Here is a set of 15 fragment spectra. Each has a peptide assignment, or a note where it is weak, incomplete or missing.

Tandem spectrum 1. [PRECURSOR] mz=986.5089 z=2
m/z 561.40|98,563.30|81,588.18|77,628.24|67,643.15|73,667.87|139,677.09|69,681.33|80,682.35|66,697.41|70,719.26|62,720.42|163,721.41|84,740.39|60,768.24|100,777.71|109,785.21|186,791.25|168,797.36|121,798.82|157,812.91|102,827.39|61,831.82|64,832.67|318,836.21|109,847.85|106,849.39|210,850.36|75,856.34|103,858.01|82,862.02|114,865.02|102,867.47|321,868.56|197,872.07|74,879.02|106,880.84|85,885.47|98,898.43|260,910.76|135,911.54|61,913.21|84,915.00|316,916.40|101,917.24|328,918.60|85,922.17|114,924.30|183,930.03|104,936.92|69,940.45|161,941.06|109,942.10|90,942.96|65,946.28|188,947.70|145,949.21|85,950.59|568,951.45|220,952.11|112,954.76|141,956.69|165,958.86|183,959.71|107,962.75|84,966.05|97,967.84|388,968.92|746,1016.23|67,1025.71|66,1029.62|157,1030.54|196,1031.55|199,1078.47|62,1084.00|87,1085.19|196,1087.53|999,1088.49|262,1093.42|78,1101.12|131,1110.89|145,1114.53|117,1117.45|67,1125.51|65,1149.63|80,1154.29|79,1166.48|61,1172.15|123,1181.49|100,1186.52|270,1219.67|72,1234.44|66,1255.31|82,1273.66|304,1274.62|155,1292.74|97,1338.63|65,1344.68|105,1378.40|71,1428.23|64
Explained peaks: {"y7": 720.42, "y8": 791.25, "y11": 1030.54, "y12": 1087.53, "y13": 1186.52, "y14": 1273.66, "y15": 1344.68, "y20²⁺": 936.92, "b9": 885.47, "y10-NH3": 916.40, "b7-H2O": 681.33, "b9-H2O": 867.47, "y7 isotope": 721.41, "y12 isotope": 1088.49, "y14 isotope": 1274.62}
Ranked matches:
* VTVSQLASVGPAAASGDQTGR (fairly confident, 90%)

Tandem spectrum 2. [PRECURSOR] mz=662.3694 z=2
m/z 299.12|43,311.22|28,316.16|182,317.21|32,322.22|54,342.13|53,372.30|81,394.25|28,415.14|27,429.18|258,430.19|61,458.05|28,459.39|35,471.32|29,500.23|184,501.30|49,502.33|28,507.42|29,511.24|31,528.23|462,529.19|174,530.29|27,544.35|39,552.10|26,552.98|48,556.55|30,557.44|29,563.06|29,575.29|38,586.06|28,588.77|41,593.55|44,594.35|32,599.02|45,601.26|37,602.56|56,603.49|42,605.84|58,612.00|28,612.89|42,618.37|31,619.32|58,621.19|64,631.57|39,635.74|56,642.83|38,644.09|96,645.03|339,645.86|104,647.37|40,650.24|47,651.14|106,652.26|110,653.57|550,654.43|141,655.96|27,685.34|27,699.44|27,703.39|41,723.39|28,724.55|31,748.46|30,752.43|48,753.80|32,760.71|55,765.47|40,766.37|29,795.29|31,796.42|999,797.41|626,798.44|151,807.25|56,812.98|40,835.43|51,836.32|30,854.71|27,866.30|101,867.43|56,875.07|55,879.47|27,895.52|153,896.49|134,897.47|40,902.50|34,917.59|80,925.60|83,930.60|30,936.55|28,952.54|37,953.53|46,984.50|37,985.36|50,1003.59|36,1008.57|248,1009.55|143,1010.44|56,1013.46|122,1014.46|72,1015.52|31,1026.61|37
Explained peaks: {"y4": 372.30, "y5": 471.32, "y7": 699.44, "y8": 796.42, "y9": 895.52, "y10": 1008.57, "b2": 316.16, "b3": 429.18, "b4": 528.23, "b8": 952.54, "b7-H2O": 835.43, "a4": 500.23, "p-H2O²⁺": 653.57, "b3 isotope": 430.19, "b4 isotope": 529.19, "y8 isotope": 797.41, "b7-H2O isotope": 836.32, "y10 isotope": 1009.55}
Ranked matches:
* WEIVPVEVPGAK (confident, 99%)

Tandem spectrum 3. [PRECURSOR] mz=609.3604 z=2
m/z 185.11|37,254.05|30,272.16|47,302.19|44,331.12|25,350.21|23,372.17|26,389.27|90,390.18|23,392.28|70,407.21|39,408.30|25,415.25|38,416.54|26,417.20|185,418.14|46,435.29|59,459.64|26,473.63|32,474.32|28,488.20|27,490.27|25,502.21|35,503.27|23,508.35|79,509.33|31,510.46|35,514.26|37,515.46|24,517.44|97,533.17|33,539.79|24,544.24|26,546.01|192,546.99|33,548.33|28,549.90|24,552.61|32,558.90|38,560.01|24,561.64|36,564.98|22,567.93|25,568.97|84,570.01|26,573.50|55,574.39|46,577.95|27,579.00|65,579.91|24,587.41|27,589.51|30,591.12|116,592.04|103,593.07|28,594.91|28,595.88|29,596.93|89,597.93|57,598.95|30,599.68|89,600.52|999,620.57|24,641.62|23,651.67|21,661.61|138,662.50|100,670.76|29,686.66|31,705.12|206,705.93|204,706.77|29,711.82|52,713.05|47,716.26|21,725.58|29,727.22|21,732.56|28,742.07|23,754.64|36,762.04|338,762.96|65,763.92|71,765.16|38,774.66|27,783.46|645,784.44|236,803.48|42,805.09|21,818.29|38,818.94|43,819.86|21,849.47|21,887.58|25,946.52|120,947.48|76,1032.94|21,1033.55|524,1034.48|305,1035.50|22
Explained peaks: {"y3": 331.12, "y7": 783.46, "y8": 946.52, "y9": 1033.55, "y9²⁺": 517.44, "b2": 185.11, "b3": 272.16, "b4": 435.29, "b8": 887.58, "b3-H2O": 254.05, "b4-H2O": 417.20, "b5-H2O": 514.26, "a4": 407.21, "p-H2O²⁺": 600.52, "b4-H2O isotope": 418.14, "y7 isotope": 784.44, "y8 isotope": 947.48, "y9 isotope": 1034.48}
Ranked matches:
* ALSYPLELIAK (confident, 99%)

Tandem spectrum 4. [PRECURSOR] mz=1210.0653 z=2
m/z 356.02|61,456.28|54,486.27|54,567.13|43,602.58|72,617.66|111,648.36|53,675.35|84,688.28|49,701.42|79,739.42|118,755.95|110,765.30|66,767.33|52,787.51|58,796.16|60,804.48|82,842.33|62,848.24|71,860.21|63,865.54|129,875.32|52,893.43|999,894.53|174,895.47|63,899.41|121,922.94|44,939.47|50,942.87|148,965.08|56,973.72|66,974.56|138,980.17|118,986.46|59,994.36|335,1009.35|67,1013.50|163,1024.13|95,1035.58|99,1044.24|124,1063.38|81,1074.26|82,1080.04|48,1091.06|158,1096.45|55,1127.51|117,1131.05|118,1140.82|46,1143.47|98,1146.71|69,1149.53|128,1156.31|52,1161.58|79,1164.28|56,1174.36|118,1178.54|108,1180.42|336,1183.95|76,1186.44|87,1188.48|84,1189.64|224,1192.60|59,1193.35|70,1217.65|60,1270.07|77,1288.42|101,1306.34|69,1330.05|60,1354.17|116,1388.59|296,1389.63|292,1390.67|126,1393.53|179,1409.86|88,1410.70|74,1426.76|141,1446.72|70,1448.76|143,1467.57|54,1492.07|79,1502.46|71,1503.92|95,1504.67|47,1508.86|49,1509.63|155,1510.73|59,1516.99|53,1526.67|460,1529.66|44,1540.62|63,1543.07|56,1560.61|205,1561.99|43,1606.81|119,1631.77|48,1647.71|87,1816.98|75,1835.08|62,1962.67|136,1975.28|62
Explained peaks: {"y6": 739.42, "y8": 893.43, "y9": 994.36, "y13": 1388.59, "b9": 860.21, "b11": 974.56, "b17": 1526.67, "y8-H2O": 875.32, "b5-H2O": 456.28, "b9-H2O": 842.33, "b10-H2O": 899.41, "b12-H2O": 1013.50, "b17-H2O": 1508.86, "y8 isotope": 894.53, "y13 isotope": 1389.63}
Ranked matches:
* ADTSVLGESGGGPPEATPGTSQFEK (fairly confident, 90%)

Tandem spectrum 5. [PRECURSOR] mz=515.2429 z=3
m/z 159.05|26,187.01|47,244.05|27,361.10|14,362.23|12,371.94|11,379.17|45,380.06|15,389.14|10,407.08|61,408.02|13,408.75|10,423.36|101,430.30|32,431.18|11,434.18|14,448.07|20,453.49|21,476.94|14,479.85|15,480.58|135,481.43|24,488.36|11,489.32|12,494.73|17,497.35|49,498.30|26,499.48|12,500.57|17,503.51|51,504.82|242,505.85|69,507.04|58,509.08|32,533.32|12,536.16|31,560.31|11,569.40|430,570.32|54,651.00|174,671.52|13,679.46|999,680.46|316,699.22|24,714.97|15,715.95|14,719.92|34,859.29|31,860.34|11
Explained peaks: {"y8²⁺": 423.36, "y9²⁺": 504.82, "y10²⁺": 569.40, "y11²⁺": 651.00, "y12²⁺": 679.46, "b2": 187.01, "b3": 244.05, "b4": 407.08, "b5": 536.16, "b6": 699.22, "a2": 159.05, "b4 isotope": 408.02}
Ranked matches:
* DAGYEYGTTTGRPR (fairly confident, 90%)

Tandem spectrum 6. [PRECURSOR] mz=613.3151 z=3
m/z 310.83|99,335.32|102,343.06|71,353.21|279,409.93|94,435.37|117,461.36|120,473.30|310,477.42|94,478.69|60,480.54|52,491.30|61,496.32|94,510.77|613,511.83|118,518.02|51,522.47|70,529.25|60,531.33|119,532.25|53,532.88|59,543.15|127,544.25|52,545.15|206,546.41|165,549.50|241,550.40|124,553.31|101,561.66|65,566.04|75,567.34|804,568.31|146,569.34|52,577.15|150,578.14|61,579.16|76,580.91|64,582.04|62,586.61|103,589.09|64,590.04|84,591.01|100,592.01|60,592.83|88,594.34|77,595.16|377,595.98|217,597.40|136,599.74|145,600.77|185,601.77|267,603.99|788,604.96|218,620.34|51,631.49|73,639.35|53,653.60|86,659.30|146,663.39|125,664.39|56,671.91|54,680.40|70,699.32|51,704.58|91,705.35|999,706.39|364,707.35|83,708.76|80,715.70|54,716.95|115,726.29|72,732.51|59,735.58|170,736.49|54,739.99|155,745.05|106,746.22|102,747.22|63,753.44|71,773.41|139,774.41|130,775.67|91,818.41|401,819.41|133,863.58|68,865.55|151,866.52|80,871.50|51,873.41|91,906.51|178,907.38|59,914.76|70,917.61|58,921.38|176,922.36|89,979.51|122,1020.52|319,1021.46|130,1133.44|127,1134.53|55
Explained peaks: {"y6": 705.35, "y7": 818.41, "y7²⁺": 409.93, "y8": 917.61, "y9²⁺": 532.88, "b9": 921.38, "b10": 1020.52, "b10²⁺": 510.77, "b11": 1133.44, "b11²⁺": 567.34, "b13²⁺": 680.40, "b7-H2O": 699.32, "y6 isotope": 706.39, "y7 isotope": 819.41, "b9 isotope": 922.36, "b10 isotope": 1021.46, "b11 isotope": 1134.53}
Ranked matches:
* WAM[Oxidation]LGAAGFVLPEAFNK (tentative, 45%)
* WAM[Oxidation]LGAAGFVIPEAFNK (tentative, 45%)
The I/L forms fit the peaks equally well.

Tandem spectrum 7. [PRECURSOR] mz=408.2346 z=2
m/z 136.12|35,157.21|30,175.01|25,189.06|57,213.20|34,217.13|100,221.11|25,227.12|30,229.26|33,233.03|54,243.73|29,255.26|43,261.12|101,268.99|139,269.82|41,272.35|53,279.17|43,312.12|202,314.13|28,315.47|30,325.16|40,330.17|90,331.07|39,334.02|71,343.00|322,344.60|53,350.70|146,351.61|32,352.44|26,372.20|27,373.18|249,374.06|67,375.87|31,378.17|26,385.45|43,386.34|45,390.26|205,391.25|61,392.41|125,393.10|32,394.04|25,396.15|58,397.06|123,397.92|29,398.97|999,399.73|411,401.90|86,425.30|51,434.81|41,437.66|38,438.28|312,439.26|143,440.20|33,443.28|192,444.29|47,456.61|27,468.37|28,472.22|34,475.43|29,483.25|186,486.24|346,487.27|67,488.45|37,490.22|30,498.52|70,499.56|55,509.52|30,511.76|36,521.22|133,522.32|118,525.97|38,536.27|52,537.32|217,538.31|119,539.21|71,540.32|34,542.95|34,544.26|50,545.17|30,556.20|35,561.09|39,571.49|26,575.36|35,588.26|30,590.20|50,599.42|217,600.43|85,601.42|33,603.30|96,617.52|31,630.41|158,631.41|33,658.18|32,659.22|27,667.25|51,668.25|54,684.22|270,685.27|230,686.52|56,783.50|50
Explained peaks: {"y3": 373.18, "y4": 486.24, "y5": 599.42, "y6²⁺": 350.70, "b2": 217.13, "b3": 330.17, "b4": 443.28, "b5": 544.26, "b3-H2O": 312.12, "b4-H2O": 425.30, "p-H2O²⁺": 398.97, "y3 isotope": 374.06, "b4 isotope": 444.29, "y4 isotope": 487.27, "y5 isotope": 600.43}
Ranked matches:
* DTLLTPR (confident, 99%)

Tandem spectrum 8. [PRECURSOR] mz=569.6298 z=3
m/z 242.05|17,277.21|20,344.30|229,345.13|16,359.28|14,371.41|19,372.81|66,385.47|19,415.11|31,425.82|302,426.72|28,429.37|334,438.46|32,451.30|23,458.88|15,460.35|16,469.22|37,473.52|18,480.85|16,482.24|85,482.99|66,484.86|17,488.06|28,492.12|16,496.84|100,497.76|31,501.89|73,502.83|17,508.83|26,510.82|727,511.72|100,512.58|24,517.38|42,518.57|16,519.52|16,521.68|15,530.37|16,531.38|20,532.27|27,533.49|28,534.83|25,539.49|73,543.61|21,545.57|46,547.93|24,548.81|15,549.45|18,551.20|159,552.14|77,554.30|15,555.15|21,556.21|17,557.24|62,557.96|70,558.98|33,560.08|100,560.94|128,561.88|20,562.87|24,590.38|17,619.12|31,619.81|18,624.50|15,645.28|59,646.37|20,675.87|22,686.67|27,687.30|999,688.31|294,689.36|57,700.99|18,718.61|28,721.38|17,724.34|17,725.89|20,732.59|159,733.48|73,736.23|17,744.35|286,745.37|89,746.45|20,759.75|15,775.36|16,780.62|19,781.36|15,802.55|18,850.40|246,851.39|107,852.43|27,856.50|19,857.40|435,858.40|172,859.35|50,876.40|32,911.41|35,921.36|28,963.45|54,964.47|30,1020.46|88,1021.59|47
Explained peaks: {"y6": 687.30, "y6²⁺": 344.30, "y7": 850.40, "y7²⁺": 425.82, "y8": 963.45, "y8²⁺": 482.24, "b6": 645.28, "b7": 744.35, "b7²⁺": 372.81, "b8": 857.40, "b8²⁺": 429.37, "b9": 1020.46, "b9²⁺": 510.82, "b4-H2O": 469.22, "b6 isotope": 646.37, "y6 isotope": 688.31, "b7 isotope": 745.37, "y7 isotope": 851.39, "b8 isotope": 858.40, "y8 isotope": 964.47, "b9 isotope": 1021.59}
Ranked matches:
* SHVYSAVLYPDNTLK (confident, 99%)

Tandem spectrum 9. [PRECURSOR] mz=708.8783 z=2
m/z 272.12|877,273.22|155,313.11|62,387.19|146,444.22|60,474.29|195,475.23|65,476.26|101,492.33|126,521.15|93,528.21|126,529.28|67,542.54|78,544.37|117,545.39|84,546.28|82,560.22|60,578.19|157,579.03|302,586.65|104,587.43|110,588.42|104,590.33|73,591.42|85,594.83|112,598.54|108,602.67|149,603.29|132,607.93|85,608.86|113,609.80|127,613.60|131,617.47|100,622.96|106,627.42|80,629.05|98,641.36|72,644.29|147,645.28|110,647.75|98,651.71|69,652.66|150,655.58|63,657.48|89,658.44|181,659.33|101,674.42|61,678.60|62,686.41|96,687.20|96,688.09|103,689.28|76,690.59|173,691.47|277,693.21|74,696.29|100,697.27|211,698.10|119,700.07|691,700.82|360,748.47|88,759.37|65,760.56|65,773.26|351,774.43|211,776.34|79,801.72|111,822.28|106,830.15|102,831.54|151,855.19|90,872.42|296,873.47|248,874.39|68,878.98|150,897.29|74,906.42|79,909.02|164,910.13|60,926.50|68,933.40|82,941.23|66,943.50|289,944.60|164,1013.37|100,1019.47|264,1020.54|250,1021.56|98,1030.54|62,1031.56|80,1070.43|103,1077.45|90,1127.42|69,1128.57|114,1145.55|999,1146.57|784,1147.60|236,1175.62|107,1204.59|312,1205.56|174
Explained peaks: {"y2": 272.12, "y3": 387.19, "y4": 474.29, "y5": 587.43, "y6": 658.44, "y7": 773.26, "y8": 872.42, "y9": 1019.47, "y10": 1147.60, "y11": 1204.59, "b6": 644.29, "b7": 759.37, "b9": 943.50, "b10": 1030.54, "b11": 1145.55, "y6-NH3": 641.36, "b5-NH3": 528.21, "b9-NH3": 926.50, "b11-H2O": 1127.42, "b11-NH3": 1128.57, "p-H2O²⁺": 700.07, "p-NH3²⁺": 700.82, "y4 isotope": 475.23, "y6 isotope": 659.33, "y7 isotope": 774.43, "b9 isotope": 944.60, "b11 isotope": 1146.57, "y11 isotope": 1205.56}
Ranked matches:
* LVGQFVDALSDPR (confident, 99%)

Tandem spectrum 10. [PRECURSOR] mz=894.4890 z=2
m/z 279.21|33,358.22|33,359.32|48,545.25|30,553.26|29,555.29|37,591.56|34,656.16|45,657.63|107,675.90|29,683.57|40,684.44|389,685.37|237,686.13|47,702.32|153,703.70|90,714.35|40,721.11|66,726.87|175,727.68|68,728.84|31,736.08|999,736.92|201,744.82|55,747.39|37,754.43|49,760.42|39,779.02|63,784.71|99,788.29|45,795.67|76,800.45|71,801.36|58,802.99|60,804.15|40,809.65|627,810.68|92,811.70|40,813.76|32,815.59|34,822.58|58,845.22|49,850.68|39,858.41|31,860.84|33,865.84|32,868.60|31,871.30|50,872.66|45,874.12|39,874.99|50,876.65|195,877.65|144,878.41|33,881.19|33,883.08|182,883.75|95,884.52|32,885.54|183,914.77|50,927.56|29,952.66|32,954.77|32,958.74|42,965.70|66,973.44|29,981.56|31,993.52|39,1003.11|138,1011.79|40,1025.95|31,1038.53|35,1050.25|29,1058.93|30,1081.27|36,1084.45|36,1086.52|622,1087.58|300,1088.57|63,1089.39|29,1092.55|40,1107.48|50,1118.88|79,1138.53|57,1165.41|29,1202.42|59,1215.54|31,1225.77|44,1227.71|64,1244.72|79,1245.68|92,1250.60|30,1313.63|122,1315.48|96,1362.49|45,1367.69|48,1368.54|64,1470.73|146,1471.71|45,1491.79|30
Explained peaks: {"y3": 359.32, "y10": 1086.52, "y12": 1244.72, "y14": 1470.73, "y14²⁺": 736.08, "y15²⁺": 809.65, "b7": 702.32, "b12": 1215.54, "y5-H2O": 555.29, "y12-NH3": 1227.71, "y14-H2O²⁺": 726.87, "b7-H2O": 684.44, "b11-H2O": 1084.45, "p-H2O²⁺": 885.54, "y10 isotope": 1087.58, "y14 isotope": 1471.71}
Ranked matches:
* AVFPEGTPGFVLDVLAR (confident, 99%)

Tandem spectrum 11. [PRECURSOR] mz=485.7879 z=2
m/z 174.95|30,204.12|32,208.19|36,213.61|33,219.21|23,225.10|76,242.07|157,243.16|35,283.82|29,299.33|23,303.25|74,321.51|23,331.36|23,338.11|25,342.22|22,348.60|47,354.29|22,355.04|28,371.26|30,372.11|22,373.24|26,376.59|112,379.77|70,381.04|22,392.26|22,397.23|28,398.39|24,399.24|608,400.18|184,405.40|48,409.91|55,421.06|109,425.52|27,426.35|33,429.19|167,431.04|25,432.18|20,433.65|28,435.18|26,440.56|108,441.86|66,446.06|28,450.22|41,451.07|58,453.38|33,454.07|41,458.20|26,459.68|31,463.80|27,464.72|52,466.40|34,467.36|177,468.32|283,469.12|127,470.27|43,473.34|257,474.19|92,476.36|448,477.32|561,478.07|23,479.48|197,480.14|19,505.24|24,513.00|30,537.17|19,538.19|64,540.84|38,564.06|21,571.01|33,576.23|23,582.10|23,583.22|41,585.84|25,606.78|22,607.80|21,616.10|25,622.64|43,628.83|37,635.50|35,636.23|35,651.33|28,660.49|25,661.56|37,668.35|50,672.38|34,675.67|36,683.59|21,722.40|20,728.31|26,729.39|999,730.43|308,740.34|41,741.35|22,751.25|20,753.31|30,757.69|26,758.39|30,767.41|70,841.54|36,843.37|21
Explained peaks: {"y2": 204.12, "y3": 303.25, "y7": 672.38, "y8": 729.39, "y9²⁺": 429.19, "b2": 242.07, "b7": 668.35, "b8": 767.41, "y4-NH3": 399.24, "b2-NH3": 225.10, "b4-H2O": 338.11, "b5-NH3": 467.36, "b6-H2O": 537.17, "b7-NH3": 651.33, "p-H2O²⁺": 476.36, "y4-NH3 isotope": 400.18, "y8 isotope": 730.43}
Ranked matches:
* LQGGQAIVGK (fairly confident, 90%)

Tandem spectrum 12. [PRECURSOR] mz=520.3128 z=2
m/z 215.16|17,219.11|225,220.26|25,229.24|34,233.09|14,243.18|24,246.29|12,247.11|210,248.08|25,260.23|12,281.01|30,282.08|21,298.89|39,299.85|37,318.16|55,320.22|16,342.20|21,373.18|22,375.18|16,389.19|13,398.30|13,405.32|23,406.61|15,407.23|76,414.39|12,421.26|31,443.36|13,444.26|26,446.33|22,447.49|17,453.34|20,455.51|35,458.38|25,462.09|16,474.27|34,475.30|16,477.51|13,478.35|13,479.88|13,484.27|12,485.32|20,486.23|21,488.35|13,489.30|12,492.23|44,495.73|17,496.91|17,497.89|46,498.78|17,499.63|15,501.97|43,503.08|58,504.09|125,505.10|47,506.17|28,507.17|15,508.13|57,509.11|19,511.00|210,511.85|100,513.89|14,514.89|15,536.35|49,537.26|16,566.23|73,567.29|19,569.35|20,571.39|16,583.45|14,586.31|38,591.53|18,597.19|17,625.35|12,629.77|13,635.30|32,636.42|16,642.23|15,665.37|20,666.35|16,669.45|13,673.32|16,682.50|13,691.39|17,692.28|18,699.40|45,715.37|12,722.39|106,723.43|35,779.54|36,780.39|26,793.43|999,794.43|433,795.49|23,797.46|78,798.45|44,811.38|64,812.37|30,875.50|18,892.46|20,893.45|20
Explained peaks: {"y3": 373.18, "y4": 536.35, "y5": 635.30, "y6": 722.39, "y7": 793.43, "b2": 247.11, "b3": 318.16, "b4": 405.32, "b5": 504.09, "y2-NH3": 243.18, "b5-H2O": 486.23, "a2": 219.11, "p-H2O²⁺": 511.00, "b5 isotope": 505.10, "y4 isotope": 537.26, "y5 isotope": 636.42, "y6 isotope": 723.43, "y7 isotope": 794.43}
Ranked matches:
* FVASVYILK (confident, 99%)

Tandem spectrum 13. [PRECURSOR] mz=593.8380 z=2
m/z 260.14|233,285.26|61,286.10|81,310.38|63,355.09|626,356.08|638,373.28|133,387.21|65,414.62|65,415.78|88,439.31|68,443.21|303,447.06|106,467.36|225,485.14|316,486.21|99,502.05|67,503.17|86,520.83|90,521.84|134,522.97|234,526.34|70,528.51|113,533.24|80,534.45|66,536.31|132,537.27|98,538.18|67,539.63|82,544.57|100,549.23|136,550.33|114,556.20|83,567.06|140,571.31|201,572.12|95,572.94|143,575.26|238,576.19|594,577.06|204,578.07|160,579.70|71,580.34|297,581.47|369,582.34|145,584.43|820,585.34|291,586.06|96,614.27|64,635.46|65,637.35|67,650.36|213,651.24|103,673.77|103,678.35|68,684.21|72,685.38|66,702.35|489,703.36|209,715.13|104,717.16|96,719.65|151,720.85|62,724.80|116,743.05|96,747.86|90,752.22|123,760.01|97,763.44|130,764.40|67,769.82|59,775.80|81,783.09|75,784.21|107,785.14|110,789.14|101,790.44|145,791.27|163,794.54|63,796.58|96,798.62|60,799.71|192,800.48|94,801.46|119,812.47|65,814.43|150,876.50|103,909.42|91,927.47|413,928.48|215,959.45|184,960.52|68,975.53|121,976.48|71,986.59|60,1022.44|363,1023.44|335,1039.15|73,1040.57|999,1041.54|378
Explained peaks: {"y2": 260.14, "y3": 373.28, "y6": 702.35, "y7": 801.46, "y10": 986.59, "b6": 485.14, "b9": 814.43, "b10": 927.47, "b11": 1040.57, "y3-H2O": 355.09, "y5-H2O": 571.31, "b7-H2O": 580.34, "b10-H2O": 909.42, "p-H2O²⁺": 584.43, "b6 isotope": 486.21, "y5-H2O isotope": 572.12, "y6 isotope": 703.36, "b10 isotope": 928.48, "b11 isotope": 1041.54}
Ranked matches:
* TVGAGVISEIIQ (confident, 99%)

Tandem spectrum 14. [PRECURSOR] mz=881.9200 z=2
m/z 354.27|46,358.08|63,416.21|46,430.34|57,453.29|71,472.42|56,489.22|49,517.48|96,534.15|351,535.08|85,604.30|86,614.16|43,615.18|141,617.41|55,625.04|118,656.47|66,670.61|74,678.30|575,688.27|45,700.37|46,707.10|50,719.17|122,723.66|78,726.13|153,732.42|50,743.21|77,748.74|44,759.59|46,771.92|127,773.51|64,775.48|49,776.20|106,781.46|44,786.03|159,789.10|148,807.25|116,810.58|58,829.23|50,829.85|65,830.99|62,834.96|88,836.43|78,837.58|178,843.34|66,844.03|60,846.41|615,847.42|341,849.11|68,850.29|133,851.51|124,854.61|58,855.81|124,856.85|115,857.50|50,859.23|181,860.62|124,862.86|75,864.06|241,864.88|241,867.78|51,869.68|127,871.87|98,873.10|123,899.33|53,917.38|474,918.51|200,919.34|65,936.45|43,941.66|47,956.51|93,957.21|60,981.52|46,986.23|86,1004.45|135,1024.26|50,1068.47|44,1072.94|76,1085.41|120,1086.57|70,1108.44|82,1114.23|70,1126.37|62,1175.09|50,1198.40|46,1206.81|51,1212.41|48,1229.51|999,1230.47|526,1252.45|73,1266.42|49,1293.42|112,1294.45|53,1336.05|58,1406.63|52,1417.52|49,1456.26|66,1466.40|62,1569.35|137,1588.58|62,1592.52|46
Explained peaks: {"y3": 453.29, "y5": 678.30, "y7": 846.41, "y8": 917.38, "y9": 1004.45, "y11": 1229.51, "y11²⁺": 615.18, "y14²⁺": 771.92, "b5": 534.15, "b11": 1085.41, "b15": 1588.58, "b6-NH3": 614.16, "b9-H2O": 899.33, "b11-NH3": 1068.47, "p-H2O²⁺": 873.10, "b5 isotope": 535.08, "y7 isotope": 847.42, "y8 isotope": 918.51, "b11 isotope": 1086.57, "y11 isotope": 1230.47}
Ranked matches:
* GYQNAPQSAPAPQFMR (confident, 99%)

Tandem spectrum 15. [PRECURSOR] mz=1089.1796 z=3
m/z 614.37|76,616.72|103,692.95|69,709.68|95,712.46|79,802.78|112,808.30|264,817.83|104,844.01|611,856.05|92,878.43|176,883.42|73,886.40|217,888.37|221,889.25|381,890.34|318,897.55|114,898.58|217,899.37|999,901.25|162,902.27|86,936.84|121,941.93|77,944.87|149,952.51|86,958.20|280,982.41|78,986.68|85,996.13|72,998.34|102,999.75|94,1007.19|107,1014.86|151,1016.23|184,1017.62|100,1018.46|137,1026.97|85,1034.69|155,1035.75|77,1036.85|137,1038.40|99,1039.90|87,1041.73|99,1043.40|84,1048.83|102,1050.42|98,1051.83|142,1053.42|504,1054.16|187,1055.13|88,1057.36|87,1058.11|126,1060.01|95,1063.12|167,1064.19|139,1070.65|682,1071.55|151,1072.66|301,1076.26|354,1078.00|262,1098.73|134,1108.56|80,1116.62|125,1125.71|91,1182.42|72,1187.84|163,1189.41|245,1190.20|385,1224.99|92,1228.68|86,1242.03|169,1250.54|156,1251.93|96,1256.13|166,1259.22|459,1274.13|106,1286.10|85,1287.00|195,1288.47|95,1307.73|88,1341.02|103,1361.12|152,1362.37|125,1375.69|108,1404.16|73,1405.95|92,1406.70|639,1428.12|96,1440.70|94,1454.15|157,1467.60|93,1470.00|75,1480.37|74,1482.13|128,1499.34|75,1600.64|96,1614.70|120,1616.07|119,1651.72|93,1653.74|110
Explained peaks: {"y8": 888.37, "y11": 1228.68, "y15": 1614.70, "y20²⁺": 1078.00, "y23²⁺": 1250.54, "y24²⁺": 1286.10, "b15": 1651.72, "b20²⁺": 1076.26, "b21²⁺": 1125.71}
Ranked matches:
* ETESTFAETDQNLGKPSSDIVQPEEEGSIK (fairly confident, 90%)

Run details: The sample material stems from Ceratopteris richardii. Proteins were cut into peptides with trypsin. Spectra were acquired on Orbitrap Fusion. Fragment m/z values are accurate only to about 0.5.